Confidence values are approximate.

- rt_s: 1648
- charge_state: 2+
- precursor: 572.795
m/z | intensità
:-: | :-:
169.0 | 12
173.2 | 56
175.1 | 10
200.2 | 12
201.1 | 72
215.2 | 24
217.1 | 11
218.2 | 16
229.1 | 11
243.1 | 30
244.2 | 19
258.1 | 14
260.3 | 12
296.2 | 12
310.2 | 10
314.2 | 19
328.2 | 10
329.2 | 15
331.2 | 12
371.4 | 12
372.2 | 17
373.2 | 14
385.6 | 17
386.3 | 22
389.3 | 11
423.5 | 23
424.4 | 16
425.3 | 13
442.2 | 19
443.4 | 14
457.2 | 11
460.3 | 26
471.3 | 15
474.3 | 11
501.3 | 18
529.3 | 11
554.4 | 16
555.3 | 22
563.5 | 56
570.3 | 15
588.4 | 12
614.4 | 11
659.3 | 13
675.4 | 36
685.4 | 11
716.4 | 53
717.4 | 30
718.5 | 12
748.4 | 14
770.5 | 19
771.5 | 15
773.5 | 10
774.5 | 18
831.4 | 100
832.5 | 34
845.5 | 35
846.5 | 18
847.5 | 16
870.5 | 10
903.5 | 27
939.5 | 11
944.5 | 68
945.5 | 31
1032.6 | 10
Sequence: AELDGAQELAK, firm, 99%
Modifications: none
Formula: C48H81N13O19
Precursor neutral mass: 1143.575 Da
Order taken from the database: A1-E2, A10-K11
Fragment ions:
173.2 a2
201.1 b2
218.2 y2
296.2 b3-H2O
314.2 b3
331.2 y3
442.2 y4-H2O
460.3 y4
563.5 prec-H2O²⁺
588.4 y5
659.3 y6
685.4 b7
716.4 y7
717.4 y7+i
831.4 y8
832.5 y8+i
944.5 y9
945.5 y9+i

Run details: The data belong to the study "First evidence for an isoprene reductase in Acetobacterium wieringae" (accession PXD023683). Pooled cell aggregates bead-beaten, 30 kDa filter washed, FASP with DTT/iodoacetamide and trypsin; nanoLC C18 30 min gradient, Orbitrap Fusion Lumos positive ESI data-dependent acquisition, label-free. Recorded for this sample: organism: enrichment culture (Acetobacterium wieringae and Comamonas sp.); material: cells; medium: H2/bicarbonate minimal medium; treatment: no isoprene; time: 10 days. The proteins underwent trypsin digestion. The instrument was Orbitrap Fusion Lumos, and the fragmentation method was HCD. Fragment masses are of low resolution, good to about 0.5 m/z.